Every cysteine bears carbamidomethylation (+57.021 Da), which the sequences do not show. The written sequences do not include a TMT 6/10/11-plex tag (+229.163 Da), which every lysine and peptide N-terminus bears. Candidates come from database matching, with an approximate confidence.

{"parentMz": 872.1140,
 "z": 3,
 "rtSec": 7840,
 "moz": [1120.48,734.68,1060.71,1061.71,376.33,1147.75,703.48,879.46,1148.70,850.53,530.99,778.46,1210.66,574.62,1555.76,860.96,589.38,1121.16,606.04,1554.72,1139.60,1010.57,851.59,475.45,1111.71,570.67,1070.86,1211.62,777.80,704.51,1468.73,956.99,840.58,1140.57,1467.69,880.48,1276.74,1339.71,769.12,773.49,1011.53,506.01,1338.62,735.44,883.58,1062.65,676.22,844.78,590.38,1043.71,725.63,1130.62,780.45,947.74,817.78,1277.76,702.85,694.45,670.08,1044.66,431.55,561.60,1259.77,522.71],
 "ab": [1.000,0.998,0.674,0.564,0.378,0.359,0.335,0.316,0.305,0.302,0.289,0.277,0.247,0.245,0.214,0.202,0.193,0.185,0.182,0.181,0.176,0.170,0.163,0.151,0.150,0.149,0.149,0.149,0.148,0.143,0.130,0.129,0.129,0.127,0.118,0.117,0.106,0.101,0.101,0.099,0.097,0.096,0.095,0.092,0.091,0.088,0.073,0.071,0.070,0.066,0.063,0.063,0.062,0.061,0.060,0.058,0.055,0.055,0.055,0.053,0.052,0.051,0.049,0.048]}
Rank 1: QSSM[+15.9949]TVMEAQESPLFNNVK, very high
Theoretical neutral mass: 2613.3184 Da; Precursor error: +0.7 ppm; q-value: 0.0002; Protein match: Vacuolar protein-sorting-associated protein 25 (VPS25, Q9BRG1); Position in protein: 46-64; Observed mass: 2613.320 Da; Order taken from the database: Q1-T5, P13-L14
Ion assignments: 1120.48 -> b18++; 734.68 -> b11++; 1060.71 -> y7; 1061.71 -> y7 isotope; 376.33 -> y1; 1147.75 -> y8; 703.48 -> y4; 879.46 -> b6; 1148.70 -> y8 isotope; 850.53 -> y5; 530.99 -> y7++; 1210.66 -> b9; 574.62 -> y8++; 1555.76 -> b12 isotope; 589.38 -> y3; 606.04 -> b9++; 1554.72 -> b12; 1139.60 -> b8; 1010.57 -> b7; 851.59 -> y5 isotope; 475.45 -> y2; 1070.86 -> b17++; 1211.62 -> b9 isotope; 777.80 -> b12++; 704.51 -> y4 isotope; 1468.73 -> b11 isotope; 1140.57 -> b8 isotope; 1467.69 -> b11; 880.48 -> b6 isotope; 1276.74 -> y9; 769.12 -> b12-H2O++; 1011.53 -> b7 isotope; 506.01 -> b7++; 1338.62 -> b10; 590.38 -> y3 isotope; 1043.71 -> y7-NH3; 725.63 -> b11-H2O++; 1130.62 -> y8-NH3; 780.45 -> b5; 947.74 -> b15-H2O++; 1277.76 -> y9 isotope; 702.85 -> y10++; 670.08 -> b10++; 1044.66 -> y7-NH3 isotope; 1259.77 -> y9-NH3

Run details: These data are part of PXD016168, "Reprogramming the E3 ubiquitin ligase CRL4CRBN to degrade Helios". The sample is from Homo sapiens. Sample conditions: run type: fraction series; strain: Jurkat; material: cells; health: T-cell acute lymphoblastic leukemia cell line; time: 4 hours; tmt channels: vehicle (DMSO) x3, ALV1 1 µM, ALV2 1 µM; fraction: 24. Digestion was done with trypsin. Data were collected with CID fragmentation on Orbitrap Fusion Lumos. Fragments were measured at unit resolution, so match them within 0.5 m/z.